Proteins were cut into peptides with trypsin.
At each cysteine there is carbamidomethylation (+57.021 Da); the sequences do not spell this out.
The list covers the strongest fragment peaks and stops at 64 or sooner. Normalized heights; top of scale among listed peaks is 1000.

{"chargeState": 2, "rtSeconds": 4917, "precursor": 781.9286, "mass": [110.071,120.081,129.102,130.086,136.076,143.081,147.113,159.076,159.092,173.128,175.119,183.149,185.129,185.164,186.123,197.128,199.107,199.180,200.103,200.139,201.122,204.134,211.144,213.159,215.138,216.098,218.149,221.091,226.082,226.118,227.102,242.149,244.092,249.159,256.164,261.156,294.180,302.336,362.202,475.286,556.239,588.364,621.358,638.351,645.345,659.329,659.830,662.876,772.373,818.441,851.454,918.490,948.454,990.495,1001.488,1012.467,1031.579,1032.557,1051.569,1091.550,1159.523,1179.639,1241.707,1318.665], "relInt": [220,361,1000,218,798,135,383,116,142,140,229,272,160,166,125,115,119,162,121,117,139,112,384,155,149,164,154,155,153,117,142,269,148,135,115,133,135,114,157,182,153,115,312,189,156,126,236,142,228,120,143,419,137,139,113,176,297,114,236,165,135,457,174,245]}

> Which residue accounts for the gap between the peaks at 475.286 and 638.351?
Delta = 163.065; match: tyrosine (Y) (residue mass 163.063).

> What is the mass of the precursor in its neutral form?
Multiplying (m/z − 1.00728) by 2 gives a neutral mass of 1561.843 Da.

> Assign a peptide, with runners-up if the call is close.
AALQGASLNVYINTK
Assignment confidence: very strong

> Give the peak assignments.
129.102  y1-H2O
136.076  Imm-Y
1179.639  y11
147.113  y1
1051.569  y9
130.086  y1-NH3
638.351  y5
475.286  y4
216.098  internal GAS
362.202  y3
645.345  y12-H2O^2
851.454  y7
143.081  b2
256.164  b3

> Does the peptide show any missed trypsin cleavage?
No.

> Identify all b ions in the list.
b2 and b3.